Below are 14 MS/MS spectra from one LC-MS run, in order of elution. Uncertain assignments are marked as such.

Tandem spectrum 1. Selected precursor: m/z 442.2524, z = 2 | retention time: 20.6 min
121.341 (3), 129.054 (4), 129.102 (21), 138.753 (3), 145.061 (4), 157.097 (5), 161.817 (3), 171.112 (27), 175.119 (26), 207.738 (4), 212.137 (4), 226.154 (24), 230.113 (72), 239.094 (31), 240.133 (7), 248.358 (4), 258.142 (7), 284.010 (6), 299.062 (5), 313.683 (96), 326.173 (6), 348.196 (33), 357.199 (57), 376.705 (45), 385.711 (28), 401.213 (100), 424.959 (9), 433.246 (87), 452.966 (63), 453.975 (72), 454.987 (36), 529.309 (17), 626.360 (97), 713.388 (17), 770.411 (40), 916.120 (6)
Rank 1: LGSPKPER
Confidence: near certain, 99%
Theoretical neutral mass: 882.4923 Da
Precursor mass error: -2.3 ppm
Matched intensity: 67%
Bonds covered: 6 of 7
Source protein: Zinc finger CCCH domain-containing protein 18 (ZC3H18, Q86VM9)
Peak annotations:
m/z 145.061: GS internal
m/z 171.112: b2
m/z 175.119: y1
m/z 226.154: PK internal
m/z 240.133: b3-18
m/z 258.142: b3
m/z 313.683: y5^2
m/z 348.196: y6-18^2
m/z 357.199: y6^2
m/z 376.705: y7-18^2
m/z 385.711: y7^2
m/z 401.213: y3
m/z 433.246: prec-18^2
m/z 529.309: y4
m/z 626.360: y5
m/z 713.388: y6
m/z 770.411: y7

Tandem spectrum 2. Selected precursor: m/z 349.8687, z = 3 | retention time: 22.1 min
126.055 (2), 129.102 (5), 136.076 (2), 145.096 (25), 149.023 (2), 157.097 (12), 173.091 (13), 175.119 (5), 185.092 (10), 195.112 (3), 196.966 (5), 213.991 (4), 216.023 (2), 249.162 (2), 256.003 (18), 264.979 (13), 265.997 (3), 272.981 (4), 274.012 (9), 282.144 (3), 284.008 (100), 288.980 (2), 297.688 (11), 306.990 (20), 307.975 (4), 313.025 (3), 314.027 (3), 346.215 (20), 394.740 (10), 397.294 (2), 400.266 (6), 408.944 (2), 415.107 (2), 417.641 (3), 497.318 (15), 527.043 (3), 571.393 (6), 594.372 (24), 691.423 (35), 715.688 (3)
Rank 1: TASPPPPPKR
Confidence: near certain, 99%
Theoretical neutral mass: 1046.5873 Da
Precursor mass error: -2.9 ppm
Matched intensity: 47%
Bonds covered: 7 of 9
Source protein: Serine/arginine repetitive matrix protein 1 (SRRM1, Q8IYB3)
Peak annotations:
m/z 145.096: a2
m/z 157.097: SP-28 internal
m/z 173.091: b2
m/z 175.119: y1
m/z 185.092: SP internal
m/z 195.112: PP internal
m/z 249.162: y4^2
m/z 282.144: SPP internal
m/z 297.688: y5^2
m/z 346.215: y6^2
m/z 394.740: y7^2
m/z 400.266: y3
m/z 497.318: y4
m/z 594.372: y5
m/z 691.423: y6

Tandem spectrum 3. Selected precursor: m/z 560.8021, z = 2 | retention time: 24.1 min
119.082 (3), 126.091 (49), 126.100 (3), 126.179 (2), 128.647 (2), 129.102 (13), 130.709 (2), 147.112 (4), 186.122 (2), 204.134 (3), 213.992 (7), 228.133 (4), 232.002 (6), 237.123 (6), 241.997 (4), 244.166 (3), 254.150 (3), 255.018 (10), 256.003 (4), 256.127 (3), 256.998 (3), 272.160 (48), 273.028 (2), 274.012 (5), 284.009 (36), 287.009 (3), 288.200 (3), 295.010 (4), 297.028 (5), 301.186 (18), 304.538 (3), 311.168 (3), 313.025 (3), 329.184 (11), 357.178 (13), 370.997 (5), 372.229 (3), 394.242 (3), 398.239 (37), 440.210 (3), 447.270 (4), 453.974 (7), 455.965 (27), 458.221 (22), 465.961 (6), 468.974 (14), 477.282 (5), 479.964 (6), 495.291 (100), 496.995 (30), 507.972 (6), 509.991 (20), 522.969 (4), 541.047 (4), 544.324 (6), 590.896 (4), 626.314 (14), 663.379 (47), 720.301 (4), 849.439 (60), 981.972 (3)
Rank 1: [Acetyl]-TKGEPAPPPGK
Confidence: near certain, 99%
Theoretical neutral mass: 1119.5924 Da
Precursor mass error: -2.5 ppm
Matched intensity: 53%
Bonds covered: 8 of 10
Source protein: Zinc finger CCCH domain-containing protein 18 (ZC3H18, Q86VM9)
Peak annotations:
m/z 129.102: y1-18
m/z 147.112: y1
m/z 186.122: y2-18
m/z 204.134: y2
m/z 244.166: a2
m/z 254.150: b2-18
m/z 272.160: b2
m/z 301.186: y3
m/z 311.168: b3-18
m/z 329.184: b3
m/z 398.239: y4
m/z 440.210: b4-18
m/z 458.221: b4
m/z 495.291: y5
m/z 626.314: b6
m/z 663.379: y7
m/z 849.439: y9

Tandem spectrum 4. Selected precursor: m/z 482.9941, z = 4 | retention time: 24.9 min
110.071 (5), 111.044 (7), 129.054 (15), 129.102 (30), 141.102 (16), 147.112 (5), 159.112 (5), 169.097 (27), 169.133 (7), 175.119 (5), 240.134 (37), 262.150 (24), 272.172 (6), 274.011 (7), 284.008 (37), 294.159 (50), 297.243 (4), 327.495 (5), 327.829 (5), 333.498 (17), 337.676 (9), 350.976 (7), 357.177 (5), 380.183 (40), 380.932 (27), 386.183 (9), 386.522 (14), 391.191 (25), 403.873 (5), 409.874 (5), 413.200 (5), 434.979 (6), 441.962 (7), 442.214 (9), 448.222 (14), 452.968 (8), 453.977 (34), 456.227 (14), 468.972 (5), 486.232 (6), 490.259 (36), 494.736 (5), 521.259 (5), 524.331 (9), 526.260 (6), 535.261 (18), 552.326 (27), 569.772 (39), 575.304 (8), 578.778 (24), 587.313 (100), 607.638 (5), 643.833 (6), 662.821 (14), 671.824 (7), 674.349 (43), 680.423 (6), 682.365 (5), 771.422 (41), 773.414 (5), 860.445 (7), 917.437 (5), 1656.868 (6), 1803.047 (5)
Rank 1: PAAPAAHSAHSASVSPVESR
Confidence: near certain, 99%
Theoretical neutral mass: 1927.9500 Da
Precursor mass error: -1.4 ppm
Matched intensity: 56%
Bonds covered: 12 of 19
Source protein: Splicing factor, suppressor of white-apricot homolog (SFSWAP, Q12872)
Peak annotations:
m/z 110.071: immonium H
m/z 141.102: a2
m/z 169.097: b2
m/z 175.119: y1
m/z 240.134: b3
m/z 262.150: y2
m/z 294.159: y5^2
m/z 333.498: b11^3
m/z 337.676: y6^2
m/z 357.177: b12^3
m/z 386.183: b13^3
m/z 391.191: y3
m/z 413.200: SPVE internal
m/z 448.222: b15^3
m/z 456.227: b10^2
m/z 490.259: y4
m/z 526.260: b12-18^2
m/z 535.261: b12^2
m/z 569.772: b13-18^2
m/z 578.778: b13^2
m/z 587.313: y5
m/z 662.821: b15-18^2
m/z 671.824: b15^2
m/z 674.349: y6
m/z 773.414: y7
m/z 860.445: y8

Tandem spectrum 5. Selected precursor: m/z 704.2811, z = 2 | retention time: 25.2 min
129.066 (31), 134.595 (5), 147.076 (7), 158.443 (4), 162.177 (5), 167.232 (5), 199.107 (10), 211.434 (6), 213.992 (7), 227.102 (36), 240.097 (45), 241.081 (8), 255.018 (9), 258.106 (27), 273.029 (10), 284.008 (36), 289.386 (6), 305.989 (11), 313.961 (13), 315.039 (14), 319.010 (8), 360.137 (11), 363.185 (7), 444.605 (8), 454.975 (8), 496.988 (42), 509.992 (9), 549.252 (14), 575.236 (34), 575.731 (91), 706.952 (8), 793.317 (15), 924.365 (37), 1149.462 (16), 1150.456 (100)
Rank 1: EQPEMEDAN[Deamidated]SEK
Confidence: very likely, 90%
Theoretical neutral mass: 1406.5508 Da
Precursor mass error: -2.2 ppm
Matched intensity: 55%
Bonds covered: 5 of 11
Source protein: Serine/threonine-protein kinase PRP4 homolog (PRP4K, Q13523)
Peak annotations:
m/z 199.107: PE-28 internal
m/z 227.102: PE internal
m/z 240.097: b2-18
m/z 241.081: b2-17
m/z 258.106: b2
m/z 363.185: y3
m/z 549.252: y5
m/z 575.731: y10^2
m/z 793.317: y7
m/z 924.365: y8
m/z 1150.456: y10

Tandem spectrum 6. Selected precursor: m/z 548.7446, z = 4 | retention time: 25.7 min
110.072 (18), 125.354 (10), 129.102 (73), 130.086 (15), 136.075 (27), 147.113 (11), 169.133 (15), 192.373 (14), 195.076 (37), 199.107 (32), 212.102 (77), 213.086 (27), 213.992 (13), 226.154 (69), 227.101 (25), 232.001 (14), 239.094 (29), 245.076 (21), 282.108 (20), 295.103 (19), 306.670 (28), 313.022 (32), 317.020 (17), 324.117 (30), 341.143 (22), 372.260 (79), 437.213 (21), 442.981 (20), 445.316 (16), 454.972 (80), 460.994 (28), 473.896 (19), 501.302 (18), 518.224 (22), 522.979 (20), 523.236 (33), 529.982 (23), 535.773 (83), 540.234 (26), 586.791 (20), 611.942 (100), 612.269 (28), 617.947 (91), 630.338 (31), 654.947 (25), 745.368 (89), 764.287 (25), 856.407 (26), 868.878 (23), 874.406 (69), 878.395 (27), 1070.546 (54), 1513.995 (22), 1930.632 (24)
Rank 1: NPEPDSDEHTPVEDEEPKK
Confidence: near certain, 99%
Theoretical neutral mass: 2190.9553 Da
Precursor mass error: -2.7 ppm
Matched intensity: 57%
Bonds covered: 9 of 18
Source protein: NF-kappa-B-activating protein (NKAP, Q8N5F7)
Peak annotations:
m/z 110.072: immonium H
m/z 129.102: y1-18
m/z 130.086: y1-17
m/z 147.113: y1
m/z 195.076: b2-17
m/z 199.107: TP internal
m/z 212.102: b2
m/z 213.086: PD internal
m/z 226.154: PK internal
m/z 227.101: PE internal
m/z 245.076: DE internal
m/z 306.670: y5-18^2
m/z 324.117: b3-17
m/z 341.143: b3
m/z 372.260: y3
m/z 501.302: y4
m/z 535.773: y9^2
m/z 617.947: y16^3
m/z 630.338: y5
m/z 745.368: y6
m/z 856.407: y7-18
m/z 868.878: y15-18^2
m/z 874.406: y7
m/z 1070.546: y9

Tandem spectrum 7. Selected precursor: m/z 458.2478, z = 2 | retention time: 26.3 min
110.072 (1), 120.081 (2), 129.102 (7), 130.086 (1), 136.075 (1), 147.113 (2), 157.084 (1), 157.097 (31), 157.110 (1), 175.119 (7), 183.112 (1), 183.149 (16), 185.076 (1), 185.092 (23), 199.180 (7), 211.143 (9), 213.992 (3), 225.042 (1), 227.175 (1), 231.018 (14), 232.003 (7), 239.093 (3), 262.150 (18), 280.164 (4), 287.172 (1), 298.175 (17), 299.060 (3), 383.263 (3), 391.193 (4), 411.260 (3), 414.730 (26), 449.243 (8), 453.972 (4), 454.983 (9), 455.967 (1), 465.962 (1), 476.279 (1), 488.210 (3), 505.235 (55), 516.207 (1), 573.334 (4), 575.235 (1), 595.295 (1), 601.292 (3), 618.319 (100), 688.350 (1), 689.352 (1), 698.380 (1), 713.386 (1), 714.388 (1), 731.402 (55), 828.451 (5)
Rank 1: SPIINESR
Confidence: near certain, 99%
Theoretical neutral mass: 914.4821 Da
Precursor mass error: -1.2 ppm
Matched intensity: 84%
Bonds covered: 7 of 7
Source protein: Serine/threonine-protein kinase PRP4 homolog (PRP4K, Q13523)
Peak annotations:
m/z 157.097: a2
m/z 157.110: y1-18
m/z 175.119: y1
m/z 183.149: PI-28 internal
m/z 185.092: b2
m/z 199.180: II-28 internal
m/z 211.143: PI internal
m/z 227.175: II internal
m/z 262.150: y2
m/z 280.164: b3-18
m/z 298.175: b3
m/z 383.263: a4
m/z 391.193: y3
m/z 411.260: b4
m/z 414.730: y7^2
m/z 449.243: prec-18^2
m/z 488.210: y4-17
m/z 505.235: y4
m/z 601.292: y5-17
m/z 618.319: y5
m/z 713.386: y6-18
m/z 731.402: y6
m/z 828.451: y7

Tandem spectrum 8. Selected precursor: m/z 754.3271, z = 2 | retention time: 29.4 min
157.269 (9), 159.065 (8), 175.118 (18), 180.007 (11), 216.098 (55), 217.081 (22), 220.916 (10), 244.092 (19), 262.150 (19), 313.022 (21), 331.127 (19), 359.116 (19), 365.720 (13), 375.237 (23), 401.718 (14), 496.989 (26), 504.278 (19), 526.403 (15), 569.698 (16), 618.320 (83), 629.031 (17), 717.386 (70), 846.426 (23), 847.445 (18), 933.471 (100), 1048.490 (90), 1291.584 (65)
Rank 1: SQ[Deamidated]DQDSEVNELSR
Confidence: toss-up, 60%
Alternative assignments: SQDQ[Deamidated]DSEVNELSR (long shot, 30%); SQDQDSEVNELSR isolated at M+1 (long shot, 10%)
Source protein: Zinc finger CCCH domain-containing protein 18 (ZC3H18, Q86VM9)
Peak annotations, taking the likeliest candidate:
m/z 175.118: y1
m/z 216.098: DQ-28 internal
m/z 217.081: b2
m/z 244.092: DQ internal
m/z 262.150: y2
m/z 331.127: QDS internal
m/z 375.237: y3
m/z 504.278: y4
m/z 618.320: y5
m/z 717.386: y6
m/z 846.426: y7
m/z 933.471: y8
m/z 1048.490: y9
m/z 1291.584: y11

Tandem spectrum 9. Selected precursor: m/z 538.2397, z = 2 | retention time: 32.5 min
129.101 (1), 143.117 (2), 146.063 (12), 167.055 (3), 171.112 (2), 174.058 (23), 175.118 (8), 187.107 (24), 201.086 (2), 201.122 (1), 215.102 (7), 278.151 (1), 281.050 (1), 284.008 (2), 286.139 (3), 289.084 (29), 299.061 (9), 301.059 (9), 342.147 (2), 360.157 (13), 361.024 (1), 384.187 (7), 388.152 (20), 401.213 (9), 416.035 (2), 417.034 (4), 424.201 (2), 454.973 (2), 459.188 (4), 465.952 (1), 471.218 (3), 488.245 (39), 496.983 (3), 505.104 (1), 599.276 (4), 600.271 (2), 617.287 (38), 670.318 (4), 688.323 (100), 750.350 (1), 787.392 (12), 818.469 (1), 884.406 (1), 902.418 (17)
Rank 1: [Acetyl]-MDVAESPER
Confidence: near certain, 99%
Theoretical neutral mass: 1074.4652 Da
Precursor mass error: -0.3 ppm
Matched intensity: 89%
Bonds covered: 7 of 8
Source protein: Zinc finger CCCH domain-containing protein 18 (ZC3H18, Q86VM9)
Peak annotations:
m/z 143.117: VA-28 internal
m/z 146.063: a1
m/z 171.112: VA internal
m/z 174.058: b1
m/z 175.118: y1
m/z 187.107: DV-28 internal
m/z 201.086: AE internal
m/z 215.102: DV internal
m/z 286.139: DVA internal
m/z 289.084: b2
m/z 360.157: a3
m/z 384.187: y3-17
m/z 388.152: b3
m/z 401.213: y3
m/z 459.188: b4
m/z 471.218: y4-17
m/z 488.245: y4
m/z 599.276: y5-18
m/z 617.287: y5
m/z 670.318: y6-18
m/z 688.323: y6
m/z 787.392: y7
m/z 884.406: y8-18
m/z 902.418: y8

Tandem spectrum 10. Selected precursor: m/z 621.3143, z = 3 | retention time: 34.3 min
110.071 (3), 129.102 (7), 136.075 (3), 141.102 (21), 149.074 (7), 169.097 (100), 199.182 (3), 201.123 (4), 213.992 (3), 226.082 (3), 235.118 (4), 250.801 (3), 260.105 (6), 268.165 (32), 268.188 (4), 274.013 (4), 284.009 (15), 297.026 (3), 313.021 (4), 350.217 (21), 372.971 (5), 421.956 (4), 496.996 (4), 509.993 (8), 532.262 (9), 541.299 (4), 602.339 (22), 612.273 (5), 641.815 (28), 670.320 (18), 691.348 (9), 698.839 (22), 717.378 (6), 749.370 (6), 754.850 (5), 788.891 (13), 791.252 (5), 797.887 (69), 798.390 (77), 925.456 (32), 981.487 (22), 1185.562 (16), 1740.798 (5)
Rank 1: PAVPTGGPPYPHAPYGAGR
Confidence: near certain, 99%
Theoretical neutral mass: 1860.9271 Da
Precursor mass error: -3.2 ppm
Matched intensity: 72%
Bonds covered: 9 of 18
Source protein: Serrate RNA effector molecule homolog (SRRT, Q9BXP5)
Peak annotations:
m/z 110.071: immonium H
m/z 136.075: immonium Y
m/z 141.102: a2
m/z 169.097: b2
m/z 235.118: PH internal
m/z 268.165: b3
m/z 532.262: y16^3
m/z 641.815: y12^2
m/z 670.320: y13^2
m/z 691.348: y7
m/z 698.839: y14^2
m/z 749.370: y15^2
m/z 788.891: y16-18^2
m/z 797.887: y16^2
m/z 798.390: y16^2 iso1
m/z 925.456: y9
m/z 1185.562: y11

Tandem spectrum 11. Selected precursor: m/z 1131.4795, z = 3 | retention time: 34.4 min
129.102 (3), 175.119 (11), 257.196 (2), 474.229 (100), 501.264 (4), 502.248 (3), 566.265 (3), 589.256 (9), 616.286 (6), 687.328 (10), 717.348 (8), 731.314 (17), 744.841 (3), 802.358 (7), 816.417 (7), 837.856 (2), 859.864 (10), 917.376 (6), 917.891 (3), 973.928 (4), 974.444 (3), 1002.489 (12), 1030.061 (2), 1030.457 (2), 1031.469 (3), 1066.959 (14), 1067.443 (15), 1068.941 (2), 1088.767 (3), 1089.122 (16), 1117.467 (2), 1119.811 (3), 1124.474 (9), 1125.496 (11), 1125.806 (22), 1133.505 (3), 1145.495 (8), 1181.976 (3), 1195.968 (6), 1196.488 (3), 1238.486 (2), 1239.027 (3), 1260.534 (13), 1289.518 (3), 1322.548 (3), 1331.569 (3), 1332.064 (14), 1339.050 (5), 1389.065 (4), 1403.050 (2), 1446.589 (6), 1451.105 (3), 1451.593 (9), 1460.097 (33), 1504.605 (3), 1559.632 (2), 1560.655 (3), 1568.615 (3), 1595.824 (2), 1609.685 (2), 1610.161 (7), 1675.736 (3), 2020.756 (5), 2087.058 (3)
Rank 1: KKEDDDGEIDDGEIDDDDLEEGEVKDPSDR
Confidence: near certain, 99%
Theoretical neutral mass: 3391.4183 Da
Precursor mass error: -0.5 ppm
Matched intensity: 77%
Bonds covered: 20 of 29
Source protein: Zinc finger CCCH domain-containing protein 18 (ZC3H18, Q86VM9)
Peak annotations:
m/z 129.102: b2^2
m/z 175.119: y1
m/z 257.196: b2
m/z 474.229: y4
m/z 501.264: b4
m/z 566.265: y10^2
m/z 589.256: y5
m/z 616.286: b5
m/z 687.328: y12^2
m/z 717.348: y6
m/z 731.314: b6
m/z 744.841: y13^2
m/z 802.358: y14^2
m/z 816.417: y7
m/z 837.856: b15^2
m/z 859.864: y15^2
m/z 917.376: b8
m/z 973.928: y17^2
m/z 1002.489: y9
m/z 1030.457: b9
m/z 1066.959: y19^2
m/z 1124.474: y20^2
m/z 1125.496: prec-18^3
m/z 1125.806: prec-17^3
m/z 1145.495: b10
m/z 1181.976: y21^2
m/z 1195.968: b21^2
m/z 1260.534: b11
m/z 1322.548: y24-18^2
m/z 1331.569: y24^2
m/z 1389.065: y25^2
m/z 1446.589: b13
m/z 1451.105: b26-18^2
m/z 1451.593: b26-17^2
m/z 1460.097: b26^2
m/z 1559.632: y28-18^2
m/z 1568.615: y28^2
m/z 1609.685: b29^2

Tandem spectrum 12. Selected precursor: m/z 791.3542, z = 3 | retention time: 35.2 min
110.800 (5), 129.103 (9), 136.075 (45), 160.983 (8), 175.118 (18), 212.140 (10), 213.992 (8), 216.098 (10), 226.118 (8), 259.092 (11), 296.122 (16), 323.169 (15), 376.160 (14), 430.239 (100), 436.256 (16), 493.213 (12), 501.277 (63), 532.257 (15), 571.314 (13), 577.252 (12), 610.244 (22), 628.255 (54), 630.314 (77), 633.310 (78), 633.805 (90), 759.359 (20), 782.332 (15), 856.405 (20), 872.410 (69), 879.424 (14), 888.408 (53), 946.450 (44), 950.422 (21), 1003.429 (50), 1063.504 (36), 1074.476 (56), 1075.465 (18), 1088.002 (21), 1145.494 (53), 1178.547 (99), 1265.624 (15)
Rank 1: GPEESQPPQLYAADEEEAPGTR isolated at M+1
Confidence: very likely, 90%
Theoretical neutral mass: 2370.0612 Da
Matched intensity: 61%
Bonds covered: 12 of 21
Source protein: Exosome complex component MTR3 (EXOSC6, Q5RKV6)
Peak annotations:
m/z 136.075: immonium Y
m/z 175.118: y1
m/z 216.098: SQ internal
m/z 226.118: QP internal
m/z 259.092: EE internal
m/z 323.169: QPP internal
m/z 430.239: y4
m/z 436.256: PPQL internal
m/z 493.213: y9-18^2
m/z 501.277: y5
m/z 610.244: b6-18
m/z 628.255: b6
m/z 630.314: y6
m/z 759.359: y7
m/z 872.410: y16^2
m/z 888.408: y8
m/z 950.422: b9
m/z 1003.429: y9
m/z 1063.504: b10
m/z 1074.476: y10
m/z 1145.494: y11

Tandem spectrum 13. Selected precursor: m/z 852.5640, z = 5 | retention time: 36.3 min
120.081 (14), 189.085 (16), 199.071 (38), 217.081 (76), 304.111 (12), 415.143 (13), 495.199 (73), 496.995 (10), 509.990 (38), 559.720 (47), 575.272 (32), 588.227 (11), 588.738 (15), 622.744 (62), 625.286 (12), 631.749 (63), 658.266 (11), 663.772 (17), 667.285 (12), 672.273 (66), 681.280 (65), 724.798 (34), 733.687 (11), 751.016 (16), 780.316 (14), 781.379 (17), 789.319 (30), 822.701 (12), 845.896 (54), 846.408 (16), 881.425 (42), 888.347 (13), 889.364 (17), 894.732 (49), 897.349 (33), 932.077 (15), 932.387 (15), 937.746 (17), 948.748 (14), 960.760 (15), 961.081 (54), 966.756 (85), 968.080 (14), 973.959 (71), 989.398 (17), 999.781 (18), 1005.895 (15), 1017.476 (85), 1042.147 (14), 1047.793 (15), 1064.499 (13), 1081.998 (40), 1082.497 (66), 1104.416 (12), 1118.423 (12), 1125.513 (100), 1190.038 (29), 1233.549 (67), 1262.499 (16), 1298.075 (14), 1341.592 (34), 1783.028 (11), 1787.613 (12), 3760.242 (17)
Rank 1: KHSGDDSFDEGSVSESESESESGQAEEEKEEAEEALKEK
Confidence: very likely, 90%
Theoretical neutral mass: 4257.7953 Da
Precursor mass error: -2.7 ppm
Matched intensity: 78%
Bonds covered: 17 of 38
Source protein: Serrate RNA effector molecule homolog (SRRT, Q9BXP5)
Peak annotations:
m/z 120.081: immonium F
m/z 189.085: SE-28 internal
m/z 199.071: SE-18 internal
m/z 217.081: SE internal
m/z 304.111: SES internal
m/z 495.199: b9^2
m/z 559.720: b10^2
m/z 588.227: b11^2
m/z 622.744: b12-18^2
m/z 631.749: b12^2
m/z 672.273: b13-18^2
m/z 681.280: b13^2
m/z 724.798: b14^2
m/z 780.316: b15-18^2
m/z 781.379: y13^2
m/z 789.319: b15^2
m/z 822.701: y22^3
m/z 845.896: y14^2
m/z 881.425: y15^2
m/z 888.347: b17-18^2
m/z 894.732: y24^3
m/z 897.349: b17^2
m/z 937.746: y25^3
m/z 966.756: y26^3
m/z 973.959: y17^2
m/z 989.398: b9
m/z 999.781: y27^3
m/z 1017.476: y18^2
m/z 1047.793: y29^3
m/z 1081.998: y19^2
m/z 1082.497: y19^2 iso1
m/z 1104.416: b21-18^2
m/z 1118.423: b10
m/z 1125.513: y20^2
m/z 1190.038: y21^2
m/z 1233.549: y22^2
m/z 1262.499: b12
m/z 1298.075: y23^2
m/z 1341.592: y24^2

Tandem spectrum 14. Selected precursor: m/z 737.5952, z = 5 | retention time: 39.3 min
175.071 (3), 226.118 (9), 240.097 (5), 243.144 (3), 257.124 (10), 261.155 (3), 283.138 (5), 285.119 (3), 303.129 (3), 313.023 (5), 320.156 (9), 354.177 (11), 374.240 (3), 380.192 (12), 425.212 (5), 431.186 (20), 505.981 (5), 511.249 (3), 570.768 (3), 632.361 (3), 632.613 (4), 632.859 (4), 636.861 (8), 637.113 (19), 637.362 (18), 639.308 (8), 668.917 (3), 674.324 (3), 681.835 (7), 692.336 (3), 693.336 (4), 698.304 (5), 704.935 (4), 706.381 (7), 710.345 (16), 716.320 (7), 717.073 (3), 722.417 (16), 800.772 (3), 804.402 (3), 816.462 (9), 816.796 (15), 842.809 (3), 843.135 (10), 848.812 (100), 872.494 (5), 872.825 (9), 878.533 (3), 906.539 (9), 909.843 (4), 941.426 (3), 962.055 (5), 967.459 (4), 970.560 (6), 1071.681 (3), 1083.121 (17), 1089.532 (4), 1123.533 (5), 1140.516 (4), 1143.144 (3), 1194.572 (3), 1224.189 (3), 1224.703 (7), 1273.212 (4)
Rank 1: SSQQPSTPQQAPPGQPQQGTFVAHKEIKLTLLNK
Confidence: very likely, 90%
Theoretical neutral mass: 3682.9431 Da
Precursor mass error: -0.9 ppm
Matched intensity: 63%
Bonds covered: 15 of 33
Source protein: Zinc finger CCCH domain-containing protein 18 (ZC3H18, Q86VM9)
Peak annotations:
m/z 175.071: b2
m/z 226.118: QP internal
m/z 243.144: y2-18
m/z 257.124: QQ internal
m/z 261.155: y2
m/z 283.138: PGQ internal
m/z 285.119: b3-18
m/z 303.129: b3
m/z 354.177: QQP internal
m/z 374.240: y3
m/z 380.192: PPGQ internal
m/z 425.212: PQQA internal
m/z 431.186: b4
m/z 511.249: PSTPQ internal
m/z 639.308: PSTPQQ internal
m/z 668.917: y11^2
m/z 698.304: b7-18
m/z 716.320: b7
m/z 722.417: y19^3
m/z 816.462: y22^3
m/z 816.796: y22^3 iso1
m/z 848.812: y23^3
m/z 872.494: y24^3
m/z 872.825: y24^3 iso1
m/z 906.539: y16^2
m/z 941.426: b9
m/z 962.055: y17-17^2
m/z 970.560: y17^2
m/z 1071.681: y9
m/z 1083.121: y19^2
m/z 1140.516: b11
m/z 1224.189: y22^2

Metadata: The sample was prepared from Homo sapiens. Digestion: trypsin. Peptides were fragmented with HCD.